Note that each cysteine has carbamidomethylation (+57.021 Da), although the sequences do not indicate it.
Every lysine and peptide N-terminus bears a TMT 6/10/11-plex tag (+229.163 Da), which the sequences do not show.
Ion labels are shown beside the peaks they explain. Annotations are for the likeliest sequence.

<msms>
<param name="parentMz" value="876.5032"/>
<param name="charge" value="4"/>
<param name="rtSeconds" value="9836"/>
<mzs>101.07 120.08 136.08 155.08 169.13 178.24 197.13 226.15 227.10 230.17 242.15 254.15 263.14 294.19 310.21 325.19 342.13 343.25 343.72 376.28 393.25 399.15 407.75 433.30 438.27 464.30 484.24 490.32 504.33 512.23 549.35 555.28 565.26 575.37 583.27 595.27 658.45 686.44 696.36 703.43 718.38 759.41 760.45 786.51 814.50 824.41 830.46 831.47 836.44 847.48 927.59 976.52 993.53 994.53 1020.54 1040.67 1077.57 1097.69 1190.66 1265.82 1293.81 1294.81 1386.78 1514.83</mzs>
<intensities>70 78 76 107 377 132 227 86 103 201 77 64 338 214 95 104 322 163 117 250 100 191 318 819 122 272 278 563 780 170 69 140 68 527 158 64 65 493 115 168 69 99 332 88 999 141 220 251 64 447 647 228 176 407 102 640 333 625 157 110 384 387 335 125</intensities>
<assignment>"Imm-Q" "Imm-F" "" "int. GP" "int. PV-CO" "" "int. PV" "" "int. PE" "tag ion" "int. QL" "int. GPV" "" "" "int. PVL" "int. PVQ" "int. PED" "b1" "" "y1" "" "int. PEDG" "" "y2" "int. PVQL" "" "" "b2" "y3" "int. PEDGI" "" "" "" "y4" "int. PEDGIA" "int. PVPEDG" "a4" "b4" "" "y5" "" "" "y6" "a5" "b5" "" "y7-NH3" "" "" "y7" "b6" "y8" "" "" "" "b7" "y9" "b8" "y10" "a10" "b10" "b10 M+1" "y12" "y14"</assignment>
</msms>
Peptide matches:
1. LFPVQLLGPVPEDGIALGAPVLTESGQAAGK (0.99)
Modifications: only the fixed ones
Theoretical neutral mass: 3501.9853 Da
Precursor mass error: -0.4 ppm
Explained intensity: 77%
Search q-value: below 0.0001

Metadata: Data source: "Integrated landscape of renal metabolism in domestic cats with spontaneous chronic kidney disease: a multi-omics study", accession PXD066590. Species sampled: Felis catus. Experimental condition: material: kidney cortex. Digested with trypsin. The instrument in this experiment was Orbitrap Fusion Lumos.